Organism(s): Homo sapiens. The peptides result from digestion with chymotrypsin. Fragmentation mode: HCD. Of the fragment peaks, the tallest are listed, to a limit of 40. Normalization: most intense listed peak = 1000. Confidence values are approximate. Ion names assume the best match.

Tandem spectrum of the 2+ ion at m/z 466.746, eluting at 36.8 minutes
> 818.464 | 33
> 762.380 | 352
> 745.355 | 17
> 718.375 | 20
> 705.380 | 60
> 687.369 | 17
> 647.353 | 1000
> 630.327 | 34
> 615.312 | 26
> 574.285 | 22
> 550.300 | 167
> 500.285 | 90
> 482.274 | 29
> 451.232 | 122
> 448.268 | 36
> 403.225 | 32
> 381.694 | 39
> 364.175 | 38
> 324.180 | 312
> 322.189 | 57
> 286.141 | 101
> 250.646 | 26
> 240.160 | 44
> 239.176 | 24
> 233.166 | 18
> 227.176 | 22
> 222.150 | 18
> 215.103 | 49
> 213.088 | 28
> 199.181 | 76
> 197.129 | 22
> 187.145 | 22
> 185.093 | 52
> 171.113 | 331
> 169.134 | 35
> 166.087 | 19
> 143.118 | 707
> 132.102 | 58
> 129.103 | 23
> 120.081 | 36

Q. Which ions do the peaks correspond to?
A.
y5	647.353
a2	143.118
y6	762.380
b2	171.113
y5++	324.180
y4	550.300
y3	451.232
b3	286.141
y2	322.189
internal DP-CO	185.093
internal VD	215.103
y6++	381.694
Imm-F	120.081
internal PV-CO	169.134
y5-NH3	630.327
internal PVER	482.274
internal DP	213.088
internal PV	197.129
y1	166.087
y6-NH3	745.355

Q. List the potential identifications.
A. AVDPVERF
Posterior probability: 99%
Competing matches: none in contention

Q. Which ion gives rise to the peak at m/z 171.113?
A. At m/z 171.113 the ion is b2, which denotes the first 2 residues (AV), charge 1+.

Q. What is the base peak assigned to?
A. For m/z 647.353, the assignment is y5: the last 5 residues (PVERF), charge 1+.

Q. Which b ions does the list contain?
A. b2 and b3.